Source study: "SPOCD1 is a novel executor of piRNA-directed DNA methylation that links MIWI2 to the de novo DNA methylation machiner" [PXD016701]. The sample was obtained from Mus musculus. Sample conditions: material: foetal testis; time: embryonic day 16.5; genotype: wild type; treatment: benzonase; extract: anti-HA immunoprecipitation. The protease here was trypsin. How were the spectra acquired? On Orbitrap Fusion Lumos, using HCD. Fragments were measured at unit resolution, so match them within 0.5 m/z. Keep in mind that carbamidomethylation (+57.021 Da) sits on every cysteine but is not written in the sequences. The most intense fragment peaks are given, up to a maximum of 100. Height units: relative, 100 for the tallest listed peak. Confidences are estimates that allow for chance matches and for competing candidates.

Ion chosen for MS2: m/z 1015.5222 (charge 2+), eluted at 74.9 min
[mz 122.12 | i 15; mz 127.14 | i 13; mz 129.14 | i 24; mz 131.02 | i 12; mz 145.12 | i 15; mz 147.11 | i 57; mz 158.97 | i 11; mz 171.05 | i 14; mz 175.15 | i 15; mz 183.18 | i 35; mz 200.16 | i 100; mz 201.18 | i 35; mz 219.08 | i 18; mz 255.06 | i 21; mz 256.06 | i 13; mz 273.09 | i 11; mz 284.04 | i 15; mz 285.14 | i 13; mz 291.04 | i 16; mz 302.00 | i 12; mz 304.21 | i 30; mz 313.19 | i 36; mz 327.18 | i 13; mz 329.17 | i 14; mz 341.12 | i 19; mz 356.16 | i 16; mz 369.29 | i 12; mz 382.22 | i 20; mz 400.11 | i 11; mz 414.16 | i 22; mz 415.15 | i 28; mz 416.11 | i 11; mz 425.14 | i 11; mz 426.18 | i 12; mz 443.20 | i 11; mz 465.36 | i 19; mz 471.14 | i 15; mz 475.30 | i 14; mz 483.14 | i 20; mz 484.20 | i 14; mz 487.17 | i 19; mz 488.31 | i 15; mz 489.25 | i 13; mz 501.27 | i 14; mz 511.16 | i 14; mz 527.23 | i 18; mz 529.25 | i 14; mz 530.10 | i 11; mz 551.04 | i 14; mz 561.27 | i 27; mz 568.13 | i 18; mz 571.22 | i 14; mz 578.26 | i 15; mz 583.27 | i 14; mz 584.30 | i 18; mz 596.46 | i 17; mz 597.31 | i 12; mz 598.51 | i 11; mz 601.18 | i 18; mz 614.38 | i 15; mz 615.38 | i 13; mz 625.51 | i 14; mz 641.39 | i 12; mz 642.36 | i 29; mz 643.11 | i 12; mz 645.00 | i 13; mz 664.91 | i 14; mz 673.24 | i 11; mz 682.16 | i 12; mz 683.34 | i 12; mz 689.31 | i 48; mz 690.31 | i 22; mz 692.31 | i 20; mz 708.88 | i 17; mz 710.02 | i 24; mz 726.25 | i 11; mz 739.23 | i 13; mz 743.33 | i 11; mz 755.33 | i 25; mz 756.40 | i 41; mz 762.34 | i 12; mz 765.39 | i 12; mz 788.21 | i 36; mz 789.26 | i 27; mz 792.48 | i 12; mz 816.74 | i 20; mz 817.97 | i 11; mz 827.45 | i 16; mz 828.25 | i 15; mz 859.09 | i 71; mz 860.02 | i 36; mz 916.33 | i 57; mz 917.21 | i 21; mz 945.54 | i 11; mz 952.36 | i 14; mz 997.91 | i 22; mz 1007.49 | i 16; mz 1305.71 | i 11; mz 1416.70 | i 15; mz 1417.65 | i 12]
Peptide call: AQLSTILEEEKVQQEER (99%)
Modified residues: none; Elemental formula: C85H144N24O33; Theoretical neutral mass: 2029.0328 Da; Share of listed intensity explained: 33%; Bond coverage: 10 of 16; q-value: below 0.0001; Source protein: Focal adhesion kinase 1 (Ptk2, P34152); Location: 674-690; Taxon: Mus musculus; Observed mass: 2029.030 Da; Residues the ladder does not order: A1-Q2, L7-K11, Q14-E15
Fragment matches:
175.15 y_1
304.21 y_2
561.27 y_4
689.31 y_5
788.21 y_6
1416.70 y_11
708.88 y_11^2
765.39 y_12^2
200.16 b_2
313.19 b_3
400.11 b_4
501.27 b_5
614.38 b_6
415.15 y_3-H2O
756.40 y_12-H2O^2
183.18 b_2-NH3
382.22 b_4-H2O
483.14 b_5-H2O
596.46 b_6-H2O
916.33 y_7 or y_15^2
416.11 y_3-H2O iso1
690.31 y_5 iso1
1417.65 y_11 iso1